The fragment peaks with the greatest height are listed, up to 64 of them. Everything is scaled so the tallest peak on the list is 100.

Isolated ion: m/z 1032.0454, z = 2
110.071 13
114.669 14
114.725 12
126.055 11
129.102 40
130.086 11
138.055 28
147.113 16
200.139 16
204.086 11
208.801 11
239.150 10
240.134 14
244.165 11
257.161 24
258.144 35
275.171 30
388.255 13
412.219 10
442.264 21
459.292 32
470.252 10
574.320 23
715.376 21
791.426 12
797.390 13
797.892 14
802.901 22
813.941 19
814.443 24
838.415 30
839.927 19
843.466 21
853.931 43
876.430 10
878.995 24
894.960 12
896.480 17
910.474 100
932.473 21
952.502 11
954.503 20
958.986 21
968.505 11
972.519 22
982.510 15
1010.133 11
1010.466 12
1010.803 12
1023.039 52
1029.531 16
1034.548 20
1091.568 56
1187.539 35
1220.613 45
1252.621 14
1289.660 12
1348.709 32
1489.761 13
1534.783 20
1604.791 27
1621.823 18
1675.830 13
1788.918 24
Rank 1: AKLESWKEGPYTVDAIQK
Confidence: 0.99
Other contenders: none found
Formula: C94H147N23O29
Intensity explained: 59%
Source protein: Dystrophin (DMD, P11532)
Taxon: Homo sapiens
Order not shown by the fragments: A1-K2, L3-E4, P10-Y11, T12-V13
Identified fragments: y1-H2O = 129.102, y1-NH3 = 130.086, y1 = 147.113, b2 = 200.139, y2-H2O = 257.161, y2-NH3 = 258.144, y2 = 275.171, y3 = 388.255, internal KEGP = 412.219, b4 = 442.264, y4 = 459.292, y5 = 574.320, b6 = 715.376, b14^2 = 802.901, b15^2 = 838.415, b7 = 843.466, b16^2 = 894.960, y16^2 = 932.473, b8-H2O = 954.503, b17^2 = 958.986, b8 = 972.519, p-H2O^2 = 1023.039, b9 = 1029.531, y9 = 1034.548, y10 = 1091.568, y11 = 1220.613, b11 = 1289.660, y12 = 1348.709, b13 = 1489.761, y13 = 1534.783, b14 = 1604.791, y14 = 1621.823, b15 = 1675.830, b16 = 1788.918

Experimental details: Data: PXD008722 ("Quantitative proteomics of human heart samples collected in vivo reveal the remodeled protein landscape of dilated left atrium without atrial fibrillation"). The material is from Homo sapiens. Conditions of this sample: material: right atrium biopsy; clinical group: mitral valve regurgitation; fraction: 4. Proteolysis: trypsin. The fragmentation method was HCD, and the measurements were made on Q Exactive.